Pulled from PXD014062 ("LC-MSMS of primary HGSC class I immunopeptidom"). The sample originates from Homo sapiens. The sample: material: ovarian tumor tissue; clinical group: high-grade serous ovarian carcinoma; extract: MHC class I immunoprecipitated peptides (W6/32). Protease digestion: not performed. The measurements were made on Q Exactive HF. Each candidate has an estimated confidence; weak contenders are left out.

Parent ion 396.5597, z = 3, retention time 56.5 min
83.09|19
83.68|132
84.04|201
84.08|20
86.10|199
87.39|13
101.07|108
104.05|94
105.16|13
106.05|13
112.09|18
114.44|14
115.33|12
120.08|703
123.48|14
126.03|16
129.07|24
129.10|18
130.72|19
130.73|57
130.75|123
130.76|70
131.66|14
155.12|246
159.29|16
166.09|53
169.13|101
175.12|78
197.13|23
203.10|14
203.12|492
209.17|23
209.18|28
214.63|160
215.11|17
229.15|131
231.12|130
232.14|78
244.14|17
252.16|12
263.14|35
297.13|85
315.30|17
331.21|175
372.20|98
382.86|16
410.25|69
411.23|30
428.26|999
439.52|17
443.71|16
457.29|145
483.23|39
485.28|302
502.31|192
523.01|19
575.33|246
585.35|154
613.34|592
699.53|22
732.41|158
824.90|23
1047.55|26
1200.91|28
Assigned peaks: imm. Q-NH3 at 84.04, imm. L/I at 86.10, imm. Q at 101.07, imm. R-NH3 at 112.09, imm. F at 120.08, int AG at 129.07, int PV-CO at 169.13, y1+ at 175.12, int PV at 197.13, y4++ at 214.63, y2-NH3+ at 215.11, y2+ at 232.14, b2+ at 244.14, y3+ at 331.21, b4+ at 372.20, y4-H2O+ at 410.25, y4-NH3+ at 411.23, y4+ at 428.26, a5+ at 457.29, b5+ at 485.28, y5+ at 575.33, a6+ at 585.35, b6+ at 613.34
Interpretation: SRAGLQFPVGR
Estimated confidence: near certain
Next best: n/a
Formula: C52H86N18O14
Precursor mass error: +0.2 ppm
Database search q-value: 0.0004
Precursor neutral mass: 1186.657 Da
Residues the ladder does not order: S1-R2, A3-G4